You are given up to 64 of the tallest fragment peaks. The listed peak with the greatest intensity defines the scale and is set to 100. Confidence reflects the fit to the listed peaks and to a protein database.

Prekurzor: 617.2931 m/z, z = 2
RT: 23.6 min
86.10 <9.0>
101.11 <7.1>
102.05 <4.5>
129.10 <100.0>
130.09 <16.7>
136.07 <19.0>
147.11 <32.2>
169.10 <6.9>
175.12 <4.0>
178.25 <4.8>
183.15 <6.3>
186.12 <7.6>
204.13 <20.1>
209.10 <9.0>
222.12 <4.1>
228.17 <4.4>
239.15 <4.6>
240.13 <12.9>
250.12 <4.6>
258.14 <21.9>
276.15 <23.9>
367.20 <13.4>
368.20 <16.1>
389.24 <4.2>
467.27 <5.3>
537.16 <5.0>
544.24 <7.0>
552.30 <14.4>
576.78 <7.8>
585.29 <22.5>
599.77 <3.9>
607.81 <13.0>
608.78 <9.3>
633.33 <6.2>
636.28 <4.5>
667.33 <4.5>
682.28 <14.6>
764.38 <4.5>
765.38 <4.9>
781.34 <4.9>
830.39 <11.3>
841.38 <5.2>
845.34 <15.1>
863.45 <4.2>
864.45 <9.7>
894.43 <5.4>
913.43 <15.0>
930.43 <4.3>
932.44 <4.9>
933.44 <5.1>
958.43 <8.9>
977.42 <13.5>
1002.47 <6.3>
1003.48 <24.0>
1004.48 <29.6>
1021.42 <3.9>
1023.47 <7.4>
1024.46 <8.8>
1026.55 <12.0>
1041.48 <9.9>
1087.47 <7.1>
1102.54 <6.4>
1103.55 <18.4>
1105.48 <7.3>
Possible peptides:
  KQM(+15.99)YDYIEK (99%)
PTMs: oxidation on M3; Calculated monoisotopic mass: 1232.5747 Da; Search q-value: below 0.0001; Stretches of unproven order: none
Interpreted peaks:
mz,ion
86.10,immonium L/I
101.11,a1
102.05,immonium E
129.10,y1-H2O
130.09,y1-NH3
136.07,immonium Y
147.11,y1
239.15,b2-H2O
240.13,b2-NH3
258.14,y2-H2O
276.15,y2
389.24,y3
544.24,b8++
552.30,y4
585.29,parent-CH4SO++
608.78,parent-NH3++
667.33,y5
682.28,b5
781.34,b6-CH4SO
830.39,y6
845.34,b6
894.43,b7-CH4SO
913.43,y7-CH4SO
930.43,a7
958.43,b7
977.42,y7
1023.47,b8-CH4SO
1041.48,y8-CH4SO
1087.47,b8
1105.48,y8

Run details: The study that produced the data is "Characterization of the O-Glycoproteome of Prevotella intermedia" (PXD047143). The sample was sourced from Prevotella intermedia ATCC 25611 = DSM 20706. Experimental condition: strain: ATCC 25611. Digestion was done with trypsin. MS instrument: Orbitrap Fusion Lumos.